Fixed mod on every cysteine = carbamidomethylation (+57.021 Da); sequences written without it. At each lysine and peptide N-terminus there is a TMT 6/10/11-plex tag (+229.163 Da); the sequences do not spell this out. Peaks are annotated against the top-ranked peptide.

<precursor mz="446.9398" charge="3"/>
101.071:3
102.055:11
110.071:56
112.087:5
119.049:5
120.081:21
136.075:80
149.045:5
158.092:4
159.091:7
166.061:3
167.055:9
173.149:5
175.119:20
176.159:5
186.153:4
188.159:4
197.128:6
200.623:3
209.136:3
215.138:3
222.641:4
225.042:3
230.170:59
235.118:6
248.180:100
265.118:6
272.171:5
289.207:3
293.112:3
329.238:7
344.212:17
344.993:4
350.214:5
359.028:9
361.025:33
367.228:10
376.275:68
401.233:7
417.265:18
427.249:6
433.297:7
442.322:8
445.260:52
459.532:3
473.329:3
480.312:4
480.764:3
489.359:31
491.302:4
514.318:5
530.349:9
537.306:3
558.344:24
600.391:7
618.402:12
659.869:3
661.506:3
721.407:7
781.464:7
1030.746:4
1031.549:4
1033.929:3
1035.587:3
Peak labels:
mz,ion
136.075,imm(Y)
376.275,y1
230.170,whole tag
445.260,b2
489.359,y2
558.344,b3
417.265,a2
344.212,b1
618.402,y3
102.055,imm(E)
530.349,a3
721.407,b4
781.464,y4
600.391,y3-H2O
427.249,b2-H2O
Assignment: NTIYEIK
Match confidence: 0.99
Modified residues: only the fixed ones
Formula: C56[13C]8H105N11[15N]2O17
Theoretical neutral mass: 1337.7960 Da
Intensity explained: 48%
Species: Mus musculus
Order taken from the database: none

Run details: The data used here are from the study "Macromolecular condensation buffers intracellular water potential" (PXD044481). Species of origin: Mus musculus. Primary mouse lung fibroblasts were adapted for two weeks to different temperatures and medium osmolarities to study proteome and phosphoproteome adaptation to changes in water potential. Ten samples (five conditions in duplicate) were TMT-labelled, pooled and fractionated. Sample details: material: primary lung fibroblasts; tmt channels: control, hypoosmotic, hyperosmotic, low temperature, high temperature (duplicates) mixed in one run. The proteins were cleaved with trypsin. Data were collected with HCD fragmentation on Q Exactive.